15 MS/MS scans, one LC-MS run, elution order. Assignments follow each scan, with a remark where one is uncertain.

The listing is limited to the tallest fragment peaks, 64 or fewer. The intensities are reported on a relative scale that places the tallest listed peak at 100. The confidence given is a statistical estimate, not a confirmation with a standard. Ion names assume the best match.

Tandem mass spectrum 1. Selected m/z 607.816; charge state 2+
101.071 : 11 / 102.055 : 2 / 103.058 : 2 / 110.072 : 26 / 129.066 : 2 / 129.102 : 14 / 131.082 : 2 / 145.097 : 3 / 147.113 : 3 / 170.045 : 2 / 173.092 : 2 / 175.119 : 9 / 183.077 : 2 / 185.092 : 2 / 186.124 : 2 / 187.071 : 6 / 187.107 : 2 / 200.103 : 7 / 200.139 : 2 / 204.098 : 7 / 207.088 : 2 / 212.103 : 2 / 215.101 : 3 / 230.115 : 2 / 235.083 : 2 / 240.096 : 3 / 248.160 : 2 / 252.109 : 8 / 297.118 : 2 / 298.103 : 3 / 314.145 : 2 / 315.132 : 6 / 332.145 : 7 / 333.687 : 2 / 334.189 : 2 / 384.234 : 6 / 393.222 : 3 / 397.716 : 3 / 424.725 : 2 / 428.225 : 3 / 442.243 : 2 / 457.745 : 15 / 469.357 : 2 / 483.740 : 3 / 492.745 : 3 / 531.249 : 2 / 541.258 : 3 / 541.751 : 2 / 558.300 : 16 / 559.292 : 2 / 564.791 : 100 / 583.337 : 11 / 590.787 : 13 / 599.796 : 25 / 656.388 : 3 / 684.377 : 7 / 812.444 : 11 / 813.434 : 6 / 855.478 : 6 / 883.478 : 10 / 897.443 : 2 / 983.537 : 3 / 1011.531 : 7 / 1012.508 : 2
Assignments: 101.071 is imm Q, 187.071 is y2-NH3, 204.098 is y2, 314.145 is y3-H2O, 315.132 is y3-NH3, 333.687 is b6-H2O++, 384.234 is b3, 397.716 is b7-H2O++, 442.243 is b8++, 531.249 is y5, 583.337 is b5, 656.388 is a6, 684.377 is b6, 812.444 is b7, 855.478 is a8, 883.478 is b8, 983.537 is a9, 1011.531 is b9
Candidates, best first:
1. RVQAQTQAQNA 0.85
Mods: none
Chemical formula: C48H83N19O18
Monoisotopic mass: 1213.6163 Da
Bond coverage: 6 of 10
From protein: NADH dehydrogenase [ubiquinone] 1 beta subcomplex subunit 7 (D9Q98_005028, A0A9D4TNB3)
Species: Chlorella vulgaris

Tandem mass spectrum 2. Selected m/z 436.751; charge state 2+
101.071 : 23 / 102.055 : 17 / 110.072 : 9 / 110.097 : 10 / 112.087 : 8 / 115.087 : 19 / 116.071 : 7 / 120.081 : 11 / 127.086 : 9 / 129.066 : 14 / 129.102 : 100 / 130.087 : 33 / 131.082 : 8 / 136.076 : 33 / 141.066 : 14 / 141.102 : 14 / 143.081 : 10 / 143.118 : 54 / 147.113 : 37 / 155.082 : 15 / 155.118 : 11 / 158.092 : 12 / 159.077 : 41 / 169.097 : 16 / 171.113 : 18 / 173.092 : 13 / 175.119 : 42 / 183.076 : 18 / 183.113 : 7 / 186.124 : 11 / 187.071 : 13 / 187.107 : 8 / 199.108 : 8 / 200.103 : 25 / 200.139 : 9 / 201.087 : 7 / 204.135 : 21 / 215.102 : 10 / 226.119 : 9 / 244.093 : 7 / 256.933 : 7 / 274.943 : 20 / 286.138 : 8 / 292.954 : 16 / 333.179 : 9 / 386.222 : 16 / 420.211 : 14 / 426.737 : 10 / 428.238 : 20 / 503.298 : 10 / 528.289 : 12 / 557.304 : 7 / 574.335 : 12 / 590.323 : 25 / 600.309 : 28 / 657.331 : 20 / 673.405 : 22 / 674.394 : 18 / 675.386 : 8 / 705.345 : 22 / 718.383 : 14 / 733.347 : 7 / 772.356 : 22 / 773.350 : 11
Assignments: none made
Candidates, best first: unknown

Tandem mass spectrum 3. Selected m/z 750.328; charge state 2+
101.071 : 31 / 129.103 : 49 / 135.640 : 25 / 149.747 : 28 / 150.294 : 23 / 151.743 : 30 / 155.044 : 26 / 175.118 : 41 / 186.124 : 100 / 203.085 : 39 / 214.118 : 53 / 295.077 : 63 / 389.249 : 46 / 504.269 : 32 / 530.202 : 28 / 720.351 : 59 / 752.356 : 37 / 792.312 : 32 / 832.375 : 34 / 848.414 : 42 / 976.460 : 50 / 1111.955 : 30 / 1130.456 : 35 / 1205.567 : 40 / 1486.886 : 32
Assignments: 101.071 is imm Q, 175.118 is y1, 295.077 is b2, 389.249 is y3, 504.269 is y4, 720.351 is y6, 848.414 is y7, 976.460 is y8, 1205.567 is y10
Candidates, best first:
1. M(+15.99)M(+15.99)TQQQTDDTLR 0.98
Mods: oxidation on M1 and oxidation on M2
Chemical formula: C57H98N18O25S2
Monoisotopic mass: 1498.6392 Da
Bond coverage: 7 of 11
From protein: SAP domain-containing protein (D9Q98_001636, A0A9D4YZZ5)
Species: Chlorella vulgaris

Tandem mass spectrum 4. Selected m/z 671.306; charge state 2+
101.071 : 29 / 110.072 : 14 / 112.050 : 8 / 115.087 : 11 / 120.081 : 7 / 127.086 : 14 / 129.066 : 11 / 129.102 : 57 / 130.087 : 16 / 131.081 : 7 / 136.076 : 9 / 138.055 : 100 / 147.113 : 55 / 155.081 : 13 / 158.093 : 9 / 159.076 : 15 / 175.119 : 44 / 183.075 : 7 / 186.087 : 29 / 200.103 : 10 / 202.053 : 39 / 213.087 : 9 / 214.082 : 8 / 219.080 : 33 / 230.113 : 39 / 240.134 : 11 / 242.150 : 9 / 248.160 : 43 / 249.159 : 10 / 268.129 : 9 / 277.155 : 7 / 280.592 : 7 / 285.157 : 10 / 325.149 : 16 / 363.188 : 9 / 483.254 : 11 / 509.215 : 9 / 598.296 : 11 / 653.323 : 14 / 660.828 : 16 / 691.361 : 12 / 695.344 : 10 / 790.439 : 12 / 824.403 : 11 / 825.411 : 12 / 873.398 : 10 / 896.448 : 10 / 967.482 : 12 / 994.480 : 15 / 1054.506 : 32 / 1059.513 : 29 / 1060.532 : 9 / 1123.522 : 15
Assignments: 101.071 is imm Q, 129.102 is y1-H2O, 130.087 is y1-NH3, 147.113 is y1, 155.081 is b2-CH4SO, 219.080 is b2, 248.160 is y2, 363.188 is y3, 691.361 is y6, 790.439 is y7, 994.480 is y9, 1123.522 is y10
Candidates, best first:
1. AM(+15.99)EGM(+15.99)VSQLDTK 0.95
Mods: oxidation on M2 and oxidation on M5
Chemical formula: C53H92N14O22S2
Monoisotopic mass: 1340.5952 Da
Bond coverage: 7 of 11
From protein: Protein FAM136A (D9Q98_000579, A0A9D4TYJ7)
Species: Chlorella vulgaris

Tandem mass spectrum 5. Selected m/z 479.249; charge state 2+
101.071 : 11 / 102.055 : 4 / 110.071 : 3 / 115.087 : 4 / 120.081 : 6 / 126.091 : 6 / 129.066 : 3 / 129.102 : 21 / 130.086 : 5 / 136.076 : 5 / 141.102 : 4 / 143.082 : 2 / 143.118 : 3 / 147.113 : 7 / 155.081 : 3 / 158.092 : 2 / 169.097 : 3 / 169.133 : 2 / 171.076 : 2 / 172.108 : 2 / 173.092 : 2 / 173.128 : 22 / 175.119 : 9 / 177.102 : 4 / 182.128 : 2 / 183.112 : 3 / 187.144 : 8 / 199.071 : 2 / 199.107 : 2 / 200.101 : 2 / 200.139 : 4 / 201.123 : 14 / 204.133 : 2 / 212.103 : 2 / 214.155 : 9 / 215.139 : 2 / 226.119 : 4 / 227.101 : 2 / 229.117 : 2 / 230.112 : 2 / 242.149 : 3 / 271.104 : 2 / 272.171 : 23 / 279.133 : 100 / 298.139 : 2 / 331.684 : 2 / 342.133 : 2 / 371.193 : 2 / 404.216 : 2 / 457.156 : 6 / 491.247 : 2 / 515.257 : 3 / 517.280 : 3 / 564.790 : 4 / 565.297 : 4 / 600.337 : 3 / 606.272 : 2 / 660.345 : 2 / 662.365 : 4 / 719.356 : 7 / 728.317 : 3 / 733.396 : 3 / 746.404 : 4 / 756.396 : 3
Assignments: none made
Candidates, best first: none found

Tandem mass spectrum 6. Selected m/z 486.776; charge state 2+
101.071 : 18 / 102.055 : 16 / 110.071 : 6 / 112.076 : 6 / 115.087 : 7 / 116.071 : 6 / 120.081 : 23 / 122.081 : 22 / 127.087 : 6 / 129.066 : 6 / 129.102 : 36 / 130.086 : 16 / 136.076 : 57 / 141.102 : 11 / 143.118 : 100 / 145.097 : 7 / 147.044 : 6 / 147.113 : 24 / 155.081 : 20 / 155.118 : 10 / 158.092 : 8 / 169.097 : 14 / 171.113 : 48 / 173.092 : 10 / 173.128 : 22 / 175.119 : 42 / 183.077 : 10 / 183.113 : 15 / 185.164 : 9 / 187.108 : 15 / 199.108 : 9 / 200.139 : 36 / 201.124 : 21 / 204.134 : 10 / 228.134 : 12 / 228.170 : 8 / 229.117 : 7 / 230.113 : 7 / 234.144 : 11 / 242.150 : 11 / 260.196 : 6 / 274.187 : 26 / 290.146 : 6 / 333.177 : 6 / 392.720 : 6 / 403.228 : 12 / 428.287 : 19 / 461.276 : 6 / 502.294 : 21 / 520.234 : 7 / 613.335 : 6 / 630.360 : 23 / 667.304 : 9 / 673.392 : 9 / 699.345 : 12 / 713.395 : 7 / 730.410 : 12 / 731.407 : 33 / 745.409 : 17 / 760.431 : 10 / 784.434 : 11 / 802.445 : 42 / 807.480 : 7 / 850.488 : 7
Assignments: 101.071 is imm Q, 102.055 is imm E, 143.118 is a2, 158.092 is y1-NH3, 171.113 is b2, 175.119 is y1, 242.150 is b3, 274.187 is y2, 392.720 is y7-H2O++, 403.228 is y3, 502.294 is y4, 613.335 is y5-NH3, 630.360 is y5, 713.395 is y6-H2O, 731.407 is y6, 784.434 is y7-H2O, 802.445 is y7
Candidates, best first:
1. GIATQVEVR 0.99
Mods: none
Chemical formula: C41H73N13O14
Monoisotopic mass: 971.5400 Da
Bond coverage: 7 of 8
From protein: ACT domain-containing protein (D9Q98_002301, A0A9D4TW48)
Species: Chlorella vulgaris

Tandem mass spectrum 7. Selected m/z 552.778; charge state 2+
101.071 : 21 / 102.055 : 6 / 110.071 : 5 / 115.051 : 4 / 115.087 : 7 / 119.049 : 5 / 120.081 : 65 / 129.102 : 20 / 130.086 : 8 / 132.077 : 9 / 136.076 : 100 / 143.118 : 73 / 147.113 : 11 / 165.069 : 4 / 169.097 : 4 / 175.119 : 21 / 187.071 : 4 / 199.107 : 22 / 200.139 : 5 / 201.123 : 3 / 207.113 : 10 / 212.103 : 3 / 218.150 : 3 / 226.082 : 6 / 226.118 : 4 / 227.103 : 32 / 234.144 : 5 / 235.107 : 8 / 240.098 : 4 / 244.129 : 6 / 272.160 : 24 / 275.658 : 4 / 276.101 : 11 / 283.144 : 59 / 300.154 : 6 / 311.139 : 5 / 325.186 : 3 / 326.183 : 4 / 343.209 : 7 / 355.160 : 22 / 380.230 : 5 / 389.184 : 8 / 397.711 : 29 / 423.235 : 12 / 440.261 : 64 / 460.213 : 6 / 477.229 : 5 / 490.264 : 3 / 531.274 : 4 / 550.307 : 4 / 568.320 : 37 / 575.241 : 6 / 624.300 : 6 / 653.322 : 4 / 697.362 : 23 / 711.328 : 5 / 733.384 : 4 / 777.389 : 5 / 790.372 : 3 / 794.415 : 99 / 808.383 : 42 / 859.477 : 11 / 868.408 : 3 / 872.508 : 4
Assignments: 101.071 is imm Q, 102.055 is imm E, 120.081 is imm F, 136.076 is imm Y, 169.097 is internal-PA, 175.119 is y1, 199.107 is internal-PE-CO, 226.118 is internal-QP, 227.103 is internal-PE, 283.144 is a2, 311.139 is b2, 326.183 is y3-NH3, 343.209 is y3, 355.160 is internal-PEQ, 397.711 is y7++, 423.235 is y4-NH3, 440.261 is y4, 568.320 is y5, 697.362 is y6, 777.389 is y7-NH3, 794.415 is y7
Candidates, best first:
1. YFPEQPPAR 0.98
Mods: none
Chemical formula: C52H73N13O14
Monoisotopic mass: 1103.5400 Da
Bond coverage: 6 of 8
From protein: Uncharacterized protein (D9Q98_007515, A0A9D4TLP6)
Species: Chlorella vulgaris

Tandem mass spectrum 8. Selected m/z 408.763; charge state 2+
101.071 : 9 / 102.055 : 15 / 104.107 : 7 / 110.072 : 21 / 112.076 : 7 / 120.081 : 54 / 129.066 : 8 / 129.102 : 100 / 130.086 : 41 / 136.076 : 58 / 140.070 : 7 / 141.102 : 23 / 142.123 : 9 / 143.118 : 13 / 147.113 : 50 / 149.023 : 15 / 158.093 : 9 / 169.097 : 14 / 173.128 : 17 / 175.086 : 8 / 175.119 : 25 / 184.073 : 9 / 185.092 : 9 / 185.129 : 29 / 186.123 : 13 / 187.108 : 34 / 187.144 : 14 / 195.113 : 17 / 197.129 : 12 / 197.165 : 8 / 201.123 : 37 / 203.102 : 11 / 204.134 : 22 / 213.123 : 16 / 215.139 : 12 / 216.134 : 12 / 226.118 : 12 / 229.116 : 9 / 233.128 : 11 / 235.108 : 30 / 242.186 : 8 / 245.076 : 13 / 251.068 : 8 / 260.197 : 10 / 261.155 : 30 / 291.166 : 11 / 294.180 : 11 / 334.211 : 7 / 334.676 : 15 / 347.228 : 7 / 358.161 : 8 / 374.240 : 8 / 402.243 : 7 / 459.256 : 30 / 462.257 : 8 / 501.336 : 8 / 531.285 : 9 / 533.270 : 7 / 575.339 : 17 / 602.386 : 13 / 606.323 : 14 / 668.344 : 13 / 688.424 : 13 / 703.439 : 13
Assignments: 129.102 is y1-H2O, 130.086 is y1-NH3, 147.113 is y1, 242.186 is b2, 260.197 is y2, 347.228 is y3, 462.257 is y4, 575.339 is y5, 688.424 is y6
Candidates, best first:
1. KIIDSIK 0.90
Mods: none
Chemical formula: C37H69N9O11
Monoisotopic mass: 815.5117 Da
Bond coverage: 6 of 6
From protein: GBF-interacting protein 1 N-terminal domain-containing protein (D9Q98_005548, A0A9D4YW17)
Species: Chlorella vulgaris

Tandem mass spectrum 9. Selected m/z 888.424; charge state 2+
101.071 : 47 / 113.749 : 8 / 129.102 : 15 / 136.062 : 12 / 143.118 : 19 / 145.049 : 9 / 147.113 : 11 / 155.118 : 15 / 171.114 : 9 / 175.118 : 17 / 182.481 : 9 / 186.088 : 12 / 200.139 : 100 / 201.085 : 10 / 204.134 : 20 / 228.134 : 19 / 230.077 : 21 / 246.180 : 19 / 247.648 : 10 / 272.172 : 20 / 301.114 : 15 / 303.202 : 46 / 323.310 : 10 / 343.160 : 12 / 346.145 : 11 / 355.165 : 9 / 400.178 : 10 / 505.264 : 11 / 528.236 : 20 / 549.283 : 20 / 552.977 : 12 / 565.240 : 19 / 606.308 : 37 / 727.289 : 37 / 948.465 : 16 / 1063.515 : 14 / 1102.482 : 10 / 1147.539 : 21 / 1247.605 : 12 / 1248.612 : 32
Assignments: none made
Candidates, best first: unassigned

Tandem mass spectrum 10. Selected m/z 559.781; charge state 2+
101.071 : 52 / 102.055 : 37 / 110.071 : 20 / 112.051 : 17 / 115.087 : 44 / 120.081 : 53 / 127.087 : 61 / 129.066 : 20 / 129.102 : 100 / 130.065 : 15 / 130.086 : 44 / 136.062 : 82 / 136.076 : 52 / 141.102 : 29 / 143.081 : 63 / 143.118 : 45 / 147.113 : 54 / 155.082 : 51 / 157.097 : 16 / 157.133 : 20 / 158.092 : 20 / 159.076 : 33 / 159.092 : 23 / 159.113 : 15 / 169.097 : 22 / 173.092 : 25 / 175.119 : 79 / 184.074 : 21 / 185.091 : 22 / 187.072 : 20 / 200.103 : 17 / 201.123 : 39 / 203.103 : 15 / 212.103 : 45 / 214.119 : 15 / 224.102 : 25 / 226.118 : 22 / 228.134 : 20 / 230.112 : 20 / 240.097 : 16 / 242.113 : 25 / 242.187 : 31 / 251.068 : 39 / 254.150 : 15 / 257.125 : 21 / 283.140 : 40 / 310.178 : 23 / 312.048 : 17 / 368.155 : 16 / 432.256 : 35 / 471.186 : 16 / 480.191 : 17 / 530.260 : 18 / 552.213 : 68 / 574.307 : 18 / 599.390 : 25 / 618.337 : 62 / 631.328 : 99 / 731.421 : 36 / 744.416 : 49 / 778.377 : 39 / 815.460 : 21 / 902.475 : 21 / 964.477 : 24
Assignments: 120.081 is imm F, 127.087 is a2, 129.102 is y1-H2O, 130.086 is y1-NH3, 136.076 is imm Y, 147.113 is y1, 155.082 is b2, 214.119 is a3, 224.102 is b3-H2O, 242.113 is b3, 310.178 is y2, 530.260 is y4, 778.377 is y6, 964.477 is y8
Candidates, best first:
1. GPSVFTGYYK 0.85
Mods: none
Chemical formula: C54H75N11O15
Monoisotopic mass: 1117.5444 Da
Bond coverage: 6 of 9
From protein: Long-chain-fatty-acid--CoA ligase (D9Q98_005564, A0A9D4YVZ4)
Species: Chlorella vulgaris

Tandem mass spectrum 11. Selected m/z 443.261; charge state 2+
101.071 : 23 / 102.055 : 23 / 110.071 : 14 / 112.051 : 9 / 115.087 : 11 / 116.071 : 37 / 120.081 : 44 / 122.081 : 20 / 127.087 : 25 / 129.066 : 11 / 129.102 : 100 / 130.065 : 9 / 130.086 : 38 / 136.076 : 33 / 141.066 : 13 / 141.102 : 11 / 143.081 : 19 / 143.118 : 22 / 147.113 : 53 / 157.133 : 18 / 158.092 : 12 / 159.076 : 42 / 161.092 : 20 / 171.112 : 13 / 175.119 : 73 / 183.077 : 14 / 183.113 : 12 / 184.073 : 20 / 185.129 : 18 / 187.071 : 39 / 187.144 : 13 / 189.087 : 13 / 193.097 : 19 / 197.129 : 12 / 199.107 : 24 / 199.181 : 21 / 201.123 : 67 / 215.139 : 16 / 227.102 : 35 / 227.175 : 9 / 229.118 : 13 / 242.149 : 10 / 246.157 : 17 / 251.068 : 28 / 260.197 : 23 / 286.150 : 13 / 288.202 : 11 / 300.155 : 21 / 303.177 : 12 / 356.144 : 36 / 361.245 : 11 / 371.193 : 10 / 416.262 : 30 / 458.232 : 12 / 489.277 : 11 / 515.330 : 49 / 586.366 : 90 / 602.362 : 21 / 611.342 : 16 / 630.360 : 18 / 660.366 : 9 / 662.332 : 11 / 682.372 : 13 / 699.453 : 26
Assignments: 101.071 is imm Q, 158.092 is y1-NH3, 159.076 is a2, 175.119 is y1, 187.071 is b2, 286.150 is y2-NH3, 300.155 is b3, 303.177 is y2, 371.193 is b4, 416.262 is y3, 515.330 is y4, 586.366 is y5, 699.453 is y6
Candidates, best first:
1. DALAVLQR 0.95
Mods: none
Chemical formula: C38H68N12O12
Monoisotopic mass: 884.5080 Da
Bond coverage: 6 of 7
From protein: Uncharacterized protein (D9Q98_010211, A0A9D4TNV1)
Species: Chlorella vulgaris

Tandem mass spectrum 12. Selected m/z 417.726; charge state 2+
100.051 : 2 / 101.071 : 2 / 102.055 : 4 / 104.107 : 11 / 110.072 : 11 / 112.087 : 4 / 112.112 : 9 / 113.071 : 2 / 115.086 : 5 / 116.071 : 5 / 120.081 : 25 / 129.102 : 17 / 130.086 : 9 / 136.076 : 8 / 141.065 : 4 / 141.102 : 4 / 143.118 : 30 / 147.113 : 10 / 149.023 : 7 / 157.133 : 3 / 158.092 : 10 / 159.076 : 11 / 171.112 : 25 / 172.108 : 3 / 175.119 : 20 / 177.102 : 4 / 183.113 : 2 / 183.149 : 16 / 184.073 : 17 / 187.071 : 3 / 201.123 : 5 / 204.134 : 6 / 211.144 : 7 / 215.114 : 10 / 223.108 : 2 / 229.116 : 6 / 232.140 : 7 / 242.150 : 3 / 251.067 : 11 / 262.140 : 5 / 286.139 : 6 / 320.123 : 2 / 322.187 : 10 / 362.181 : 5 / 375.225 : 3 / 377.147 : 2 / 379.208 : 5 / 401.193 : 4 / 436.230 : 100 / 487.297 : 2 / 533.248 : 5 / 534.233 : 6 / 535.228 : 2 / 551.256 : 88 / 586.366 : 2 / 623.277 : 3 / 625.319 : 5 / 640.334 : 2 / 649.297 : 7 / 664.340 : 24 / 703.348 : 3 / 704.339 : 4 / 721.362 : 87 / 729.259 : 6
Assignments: 112.087 is imm R-NH3, 120.081 is imm F, 143.118 is internal-AV-CO, 157.133 is a2, 158.092 is y1-NH3, 171.112 is internal-AV, 175.119 is y1, 286.139 is internal-AVD, 322.187 is y2, 377.147 is internal-DNF, 436.230 is y3, 533.248 is y4-H2O, 534.233 is y4-NH3, 551.256 is y4, 703.348 is y6-H2O, 704.339 is y6-NH3, 721.362 is y6
Candidates, best first:
1. IAVDNFR 0.90
Mods: none
Chemical formula: C37H59N11O11
Monoisotopic mass: 833.4396 Da
Bond coverage: 5 of 6
From protein: tetraacyldisaccharide 4'-kinase (D9Q98_003028, A0A9D4Z007)
Species: Chlorella vulgaris

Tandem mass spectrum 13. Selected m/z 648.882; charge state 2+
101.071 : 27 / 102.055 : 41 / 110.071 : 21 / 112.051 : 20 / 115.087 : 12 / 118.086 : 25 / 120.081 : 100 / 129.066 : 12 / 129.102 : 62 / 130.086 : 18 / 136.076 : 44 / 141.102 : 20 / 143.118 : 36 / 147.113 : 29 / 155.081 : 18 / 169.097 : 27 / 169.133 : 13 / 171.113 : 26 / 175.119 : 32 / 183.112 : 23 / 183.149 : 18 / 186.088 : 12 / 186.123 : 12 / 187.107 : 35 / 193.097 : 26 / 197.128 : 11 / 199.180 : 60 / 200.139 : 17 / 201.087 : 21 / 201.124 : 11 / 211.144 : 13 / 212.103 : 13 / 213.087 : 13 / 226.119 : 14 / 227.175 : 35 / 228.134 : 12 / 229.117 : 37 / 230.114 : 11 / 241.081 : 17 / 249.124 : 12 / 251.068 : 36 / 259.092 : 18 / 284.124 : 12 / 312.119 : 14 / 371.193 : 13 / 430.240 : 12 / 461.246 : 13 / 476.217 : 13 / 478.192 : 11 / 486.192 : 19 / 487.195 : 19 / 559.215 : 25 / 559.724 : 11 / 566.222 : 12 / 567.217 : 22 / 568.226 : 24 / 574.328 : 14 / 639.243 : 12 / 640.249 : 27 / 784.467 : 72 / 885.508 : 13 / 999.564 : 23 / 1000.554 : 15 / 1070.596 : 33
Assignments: 101.071 is imm Q, 175.119 is y1, 199.180 is a2, 227.175 is b2, 461.246 is y4, 574.328 is y5, 784.467 is y7, 885.508 is y8, 999.564 is y9, 1070.596 is y10
Candidates, best first:
1. LLANTPLLTGQR 0.90
Mods: none
Chemical formula: C57H101N17O17
Monoisotopic mass: 1295.7561 Da
Bond coverage: 7 of 11
From protein: H(+)-transporting two-sector ATPase (D9Q98_010010, A0A9D4TG08)
Species: Chlorella vulgaris

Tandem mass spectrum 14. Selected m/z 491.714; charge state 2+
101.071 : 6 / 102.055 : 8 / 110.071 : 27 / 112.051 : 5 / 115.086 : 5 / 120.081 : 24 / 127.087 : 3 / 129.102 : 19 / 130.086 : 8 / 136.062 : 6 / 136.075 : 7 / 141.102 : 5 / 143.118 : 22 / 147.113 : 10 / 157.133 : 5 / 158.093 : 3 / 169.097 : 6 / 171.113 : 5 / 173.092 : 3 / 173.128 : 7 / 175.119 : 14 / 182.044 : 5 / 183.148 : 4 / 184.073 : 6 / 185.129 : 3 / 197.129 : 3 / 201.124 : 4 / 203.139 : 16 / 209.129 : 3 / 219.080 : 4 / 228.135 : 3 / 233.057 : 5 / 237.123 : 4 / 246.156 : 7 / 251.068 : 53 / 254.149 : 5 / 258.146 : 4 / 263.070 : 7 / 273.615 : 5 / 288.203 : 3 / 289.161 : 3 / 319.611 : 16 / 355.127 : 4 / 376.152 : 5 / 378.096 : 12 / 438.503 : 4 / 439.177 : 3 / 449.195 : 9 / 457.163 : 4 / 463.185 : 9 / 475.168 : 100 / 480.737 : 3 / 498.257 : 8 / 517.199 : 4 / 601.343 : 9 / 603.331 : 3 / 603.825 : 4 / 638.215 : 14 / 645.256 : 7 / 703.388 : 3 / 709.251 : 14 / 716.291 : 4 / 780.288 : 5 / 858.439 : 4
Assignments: 185.129 is y2-H2O, 203.139 is y2, 263.070 is b2, 378.096 is b3, 638.215 is b5, 645.256 is b6-CH4SO, 709.251 is b6, 716.291 is b7-CH4SO, 780.288 is b7
Candidates, best first:
1. DM(+15.99)DIM(+15.99)AALA 0.75

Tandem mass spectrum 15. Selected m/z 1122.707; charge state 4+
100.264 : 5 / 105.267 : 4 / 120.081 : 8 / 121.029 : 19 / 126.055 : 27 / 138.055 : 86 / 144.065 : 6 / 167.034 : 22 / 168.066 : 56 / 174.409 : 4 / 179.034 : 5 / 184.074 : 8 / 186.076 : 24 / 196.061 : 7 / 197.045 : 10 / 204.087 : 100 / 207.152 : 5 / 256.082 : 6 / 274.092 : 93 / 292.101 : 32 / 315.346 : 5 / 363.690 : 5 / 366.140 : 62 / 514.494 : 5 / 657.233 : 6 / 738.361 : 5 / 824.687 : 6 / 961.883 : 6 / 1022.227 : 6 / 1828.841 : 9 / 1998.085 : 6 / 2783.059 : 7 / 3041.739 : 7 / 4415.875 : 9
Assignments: none made
Candidates, best first: unassigned

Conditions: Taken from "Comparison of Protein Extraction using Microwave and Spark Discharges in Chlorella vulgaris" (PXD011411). Species of origin: Chlorella vulgaris. The study compares protein extraction from the green alga Chlorella vulgaris by classical microwave treatment and by a self-developed spark discharge (plasma), and looks at protein modifications to judge which method is gentler. Proteins were recovered from the supernatant and the pellet, processed either directly after treatment or after 2 h incubation on ice. Digestion enzyme: trypsin. Mass spectrometer: Q Exactive. Fragmentation method: HCD.